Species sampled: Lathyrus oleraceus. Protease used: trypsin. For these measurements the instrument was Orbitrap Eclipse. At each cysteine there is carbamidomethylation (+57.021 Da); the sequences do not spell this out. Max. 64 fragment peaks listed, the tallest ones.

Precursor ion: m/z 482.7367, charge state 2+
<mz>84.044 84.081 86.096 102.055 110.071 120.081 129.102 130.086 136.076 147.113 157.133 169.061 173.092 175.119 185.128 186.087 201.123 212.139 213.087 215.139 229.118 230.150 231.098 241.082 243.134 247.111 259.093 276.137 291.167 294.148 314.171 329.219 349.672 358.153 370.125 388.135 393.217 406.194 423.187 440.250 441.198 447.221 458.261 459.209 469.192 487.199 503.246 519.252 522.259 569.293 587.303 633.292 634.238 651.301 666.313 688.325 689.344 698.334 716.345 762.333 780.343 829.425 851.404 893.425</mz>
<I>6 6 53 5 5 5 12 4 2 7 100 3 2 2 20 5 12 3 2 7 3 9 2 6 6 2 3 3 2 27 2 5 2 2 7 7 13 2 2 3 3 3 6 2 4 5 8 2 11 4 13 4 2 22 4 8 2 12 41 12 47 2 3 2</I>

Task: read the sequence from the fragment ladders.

The precursor ion at m/z 482.7367 carries charge 2+, so its neutral mass is 963.459 Da.

For the y series, read from the C-terminus and start from water plus a proton (19.018):
y1 147.113: +128.095 = K
y2 294.148: +147.035 = M(+15.99)
y3 393.217: +99.069 = V
y4 522.259: +129.042 = E
y5 651.301: +129.042 = E
y6 780.343: +129.042 = E
y7 893.425: +113.082 = L/I
The whole peptide (MH+) lies 71.04 above the last y ion, matching A

The b-ion series, read from the N-terminus, with a start of 1.007 (one proton):
b2 185.128: +184.121 = possibly A + L/I (order not shown)
b3 314.171: +129.043 = E

The matching peptide is ALEEEVM(+15.99)K; 963.458 Da is its calculated mass. The steps do not tell L from I, so the letters chosen there are not shown by the ladders.

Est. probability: 0.99
Ion assignments:
157.133  a2
86.096  immonium L/I
780.343  y6
716.345  y6-CH4SO
294.148  y2
651.301  y5
185.128  b2
393.217  y3
587.303  y5-CH4SO
762.333  y6-H2O
129.102  y1-H2O
201.123  internal EV-CO
522.259  y4
230.150  y2-CH4SO
388.135  internal EEE
370.125  internal EEE-H2O
215.139  internal LE-CO
147.113  y1
84.044  immonium E-H2O
243.134  internal LE
241.082  internal EE-H2O
458.261  y4-CH4SO
84.081  immonium K-NH3
102.055  immonium E
329.219  y3-CH4SO
633.292  y5-H2O
130.086  y1-NH3
276.137  y2-H2O
259.093  internal EE
447.221  y7++
229.118  internal EV
314.171  b3
247.111  internal VM(+15.99)
893.425  y7
829.425  y7-CH4SO
231.098  internal EE-CO